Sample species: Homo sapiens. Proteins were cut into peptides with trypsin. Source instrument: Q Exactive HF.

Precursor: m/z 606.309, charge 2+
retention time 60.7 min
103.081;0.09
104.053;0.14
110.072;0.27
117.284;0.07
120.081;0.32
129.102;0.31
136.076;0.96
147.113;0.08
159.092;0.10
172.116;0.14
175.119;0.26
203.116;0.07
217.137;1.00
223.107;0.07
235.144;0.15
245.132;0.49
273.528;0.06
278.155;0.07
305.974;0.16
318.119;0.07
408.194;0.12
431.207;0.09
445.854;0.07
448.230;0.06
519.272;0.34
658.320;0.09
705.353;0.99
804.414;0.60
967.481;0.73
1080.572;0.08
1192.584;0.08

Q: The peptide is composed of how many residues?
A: 9 residues.

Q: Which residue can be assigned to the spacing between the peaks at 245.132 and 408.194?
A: Measured gap 163.062 versus residue mass 163.063: a match to tyrosine (Y).

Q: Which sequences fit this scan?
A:
- MLYVWALC(cam)R, near certain

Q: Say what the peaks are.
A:
* 175.119 = y1 +R
* 448.230 = y3 +LC(cam)
* 519.272 = y4 +A
* 705.353 = y5 +W
* 804.414 = y6 +V
* 967.481 = y7 +Y
* 1080.572 = y8 +L
* 245.132 = b2 +ML
* 408.194 = b3 +Y
* 318.119 = y2-NH3
* 431.207 = y3-NH3
* 217.137 = a2
* 104.053 = immonium M
* 136.076 = immonium Y
* 159.092 = immonium W

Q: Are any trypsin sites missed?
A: No, none.

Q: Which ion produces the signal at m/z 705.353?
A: The signal at m/z 705.353 is annotated y5: the last 5 residues (WALCR), charge 1+.

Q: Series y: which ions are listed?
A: y1, y3, y4, y5, y6, y7 and y8.

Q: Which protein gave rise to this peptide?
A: Mitochondrial import inner membrane translocase subunit TIM44 (TIMM44, O43615), residues 419 to 427.